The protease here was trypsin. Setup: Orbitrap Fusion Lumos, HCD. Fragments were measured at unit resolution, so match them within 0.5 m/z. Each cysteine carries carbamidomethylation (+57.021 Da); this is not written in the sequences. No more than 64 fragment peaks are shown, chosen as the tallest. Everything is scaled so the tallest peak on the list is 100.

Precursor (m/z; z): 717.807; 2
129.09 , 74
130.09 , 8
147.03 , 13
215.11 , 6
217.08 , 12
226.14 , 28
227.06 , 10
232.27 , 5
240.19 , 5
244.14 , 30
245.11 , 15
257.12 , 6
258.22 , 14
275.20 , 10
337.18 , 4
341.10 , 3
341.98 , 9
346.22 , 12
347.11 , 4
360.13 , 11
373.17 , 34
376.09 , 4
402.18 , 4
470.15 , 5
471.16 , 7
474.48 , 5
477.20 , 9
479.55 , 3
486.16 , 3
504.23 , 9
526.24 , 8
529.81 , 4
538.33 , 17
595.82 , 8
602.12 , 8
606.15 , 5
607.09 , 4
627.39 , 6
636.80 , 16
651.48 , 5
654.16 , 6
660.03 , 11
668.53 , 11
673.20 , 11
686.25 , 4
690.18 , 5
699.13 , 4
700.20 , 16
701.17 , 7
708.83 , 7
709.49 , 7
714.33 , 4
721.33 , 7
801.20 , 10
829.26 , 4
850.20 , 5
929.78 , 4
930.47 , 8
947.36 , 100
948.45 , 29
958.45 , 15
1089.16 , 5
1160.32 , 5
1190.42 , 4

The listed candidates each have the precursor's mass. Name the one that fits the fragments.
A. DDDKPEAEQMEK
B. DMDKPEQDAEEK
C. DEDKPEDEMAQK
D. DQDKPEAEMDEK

Answer: C

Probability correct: 0.99
Peak annotations:
147.03  y1
275.20  y2
346.22  y3
477.20  y4
721.33  y6
947.36  y8
474.48  y8^2
538.33  y9^2
595.82  y10^2
245.11  b2
360.13  b3
714.33  b6
829.26  b7
958.45  b8
1160.32  b10
129.09  y1-H2O
257.12  y2-H2O
258.22  y2-NH3
341.98  b3-H2O
470.15  b4-H2O
471.16  b4-NH3
217.08  a2
708.83  precursor-H2O^2
948.45  y8 13C